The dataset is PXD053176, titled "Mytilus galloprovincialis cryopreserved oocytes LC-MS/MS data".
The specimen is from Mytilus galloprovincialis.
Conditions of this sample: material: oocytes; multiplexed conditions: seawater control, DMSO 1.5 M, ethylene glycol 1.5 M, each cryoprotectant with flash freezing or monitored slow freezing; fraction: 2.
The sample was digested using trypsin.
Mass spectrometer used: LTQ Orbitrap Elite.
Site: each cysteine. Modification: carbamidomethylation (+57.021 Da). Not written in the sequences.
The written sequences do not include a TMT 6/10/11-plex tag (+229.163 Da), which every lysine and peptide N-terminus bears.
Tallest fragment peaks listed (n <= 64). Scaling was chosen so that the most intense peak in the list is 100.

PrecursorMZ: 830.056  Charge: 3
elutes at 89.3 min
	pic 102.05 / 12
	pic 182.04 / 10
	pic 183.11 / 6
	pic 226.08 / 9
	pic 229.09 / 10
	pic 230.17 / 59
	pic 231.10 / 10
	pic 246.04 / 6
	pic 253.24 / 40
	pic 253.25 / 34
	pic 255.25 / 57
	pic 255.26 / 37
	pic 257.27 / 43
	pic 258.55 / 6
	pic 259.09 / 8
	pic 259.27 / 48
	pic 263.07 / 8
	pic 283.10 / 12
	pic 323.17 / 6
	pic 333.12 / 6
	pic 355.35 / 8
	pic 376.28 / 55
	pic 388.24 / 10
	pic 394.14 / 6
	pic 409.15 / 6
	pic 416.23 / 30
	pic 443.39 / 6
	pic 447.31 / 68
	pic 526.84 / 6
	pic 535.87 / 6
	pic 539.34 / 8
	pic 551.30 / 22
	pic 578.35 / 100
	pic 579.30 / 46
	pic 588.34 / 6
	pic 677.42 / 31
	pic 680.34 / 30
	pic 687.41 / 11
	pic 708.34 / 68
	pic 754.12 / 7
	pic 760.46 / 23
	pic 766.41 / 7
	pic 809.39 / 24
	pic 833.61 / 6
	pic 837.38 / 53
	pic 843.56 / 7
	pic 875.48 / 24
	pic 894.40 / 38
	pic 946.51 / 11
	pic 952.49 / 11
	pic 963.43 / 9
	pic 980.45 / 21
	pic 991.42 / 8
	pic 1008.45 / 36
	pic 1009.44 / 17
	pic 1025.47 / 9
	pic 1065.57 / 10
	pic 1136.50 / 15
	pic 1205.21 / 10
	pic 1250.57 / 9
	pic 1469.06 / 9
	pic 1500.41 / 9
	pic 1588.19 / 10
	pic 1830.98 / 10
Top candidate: GEYEEGNQNNNADM[Oxidation]VMAK, high, 99%
PTMs: oxidation on M14
Chemical formula: C96[13C]8H164N26[15N]2O38S2
Calculated monoisotopic mass: 2487.1412 Da
Intensity explained: 60%
From protein: Reverse transcriptase domain-containing protein (MGAL_10B089913, A0A8B6BZ12)
Residues: 429-446
Observed mass: 2487.146 Da
What each peak is:
102.05: immonium E
229.09: int(NN)
230.17: intact tag
231.10: int(EE-CO)
259.09: int(EE)
263.07: int(DM[Oxidation])
376.28: y(1)
388.24: a(2)
416.23: b(2)
447.31: y(2)
551.30: a(3)
578.35: y(3)
579.30: b(3)
677.42: y(4)
680.34: a(4)
708.34: b(4)
760.46: y(5)-CH4SO
809.39: a(5)
837.38: b(5)
875.48: y(6)-CH4SO
894.40: b(6)
980.45: a(7)
991.42: b(7)-NH3
1008.45: b(7)
1136.50: b(8)